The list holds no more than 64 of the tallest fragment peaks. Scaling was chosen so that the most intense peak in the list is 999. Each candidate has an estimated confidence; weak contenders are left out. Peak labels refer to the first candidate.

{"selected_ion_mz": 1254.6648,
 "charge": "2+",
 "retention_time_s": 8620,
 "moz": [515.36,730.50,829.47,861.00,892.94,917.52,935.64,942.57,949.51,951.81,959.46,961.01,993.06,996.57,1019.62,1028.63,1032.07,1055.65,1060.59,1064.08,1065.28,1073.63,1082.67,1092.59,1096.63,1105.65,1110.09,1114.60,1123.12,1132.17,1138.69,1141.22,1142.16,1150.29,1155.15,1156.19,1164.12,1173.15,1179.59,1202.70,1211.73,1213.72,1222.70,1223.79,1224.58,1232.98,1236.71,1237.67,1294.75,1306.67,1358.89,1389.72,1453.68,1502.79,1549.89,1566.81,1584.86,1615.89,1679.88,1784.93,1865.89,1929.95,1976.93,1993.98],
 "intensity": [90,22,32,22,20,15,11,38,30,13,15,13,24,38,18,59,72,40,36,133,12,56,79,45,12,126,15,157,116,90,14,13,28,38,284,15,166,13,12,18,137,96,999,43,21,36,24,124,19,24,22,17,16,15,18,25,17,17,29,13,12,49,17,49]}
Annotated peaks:
| m/z | ion |
|---|---|
| 1306.67 | y12 |
| 1679.88 | y15 +LLM(ox) |
| 1993.98 | y18 +QSV |
| 515.36 | b3 +(tmt)-AVD |
| 730.50 | b5 +QS |
| 829.47 | b6 +V |
| 942.57 | b7 +L |
| 1055.65 | b8 +L |
| 1202.70 | b9 +M(ox) |
| 1358.89 | b10 +R |
| 1584.86 | b12 +PE |
| 1784.93 | b14 +AE |
| 892.94 | b14++ |
| 949.51 | b15++ +L |
| 993.06 | b16++ +S |
| 1028.63 | b17++ +A |
| 1064.08 | b18++ +A |
| 1114.60 | b19++ +T |
| 1164.12 | b20++ +V |
| 1105.65 | b19-H2O++ |
| 1155.15 | b20-H2O++ |
Assignment: (tmt)-AVDQSVLLM(ox)RPEAELSAATVY (confident)
Precursor error: +0.2 ppm | Intensity explained: 36% | Backbone bonds with an ion: 15 of 20 | Protein match: Alpha-2-macroglobulin (A2M, Q7SIH1) | Stretches of unproven order: A1-D3, Q4-S5, P11-E12, A13-E14

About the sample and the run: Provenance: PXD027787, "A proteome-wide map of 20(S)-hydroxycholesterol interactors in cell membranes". The sample originates from Mus musculus. Biotinylated probe pulldowns from NIH3T3 cell lysates; on-bead reduction, alkylation and trypsin digestion; C18 stage-tip desalting; TMT6/TMT10 labelling or label-free; Orbitrap Eclipse with real-time search and Q Exactive HF. Recorded for this sample: strain: NIH3T3; material: cell lysate; extract: biotinylated 20(S)-hydroxycholesterol probe pulldown; method: TMT6plex labelling, real-time search. Enzyme: trypsin. Fragmentation | CID. Fragment tolerance: 0.5 m/z.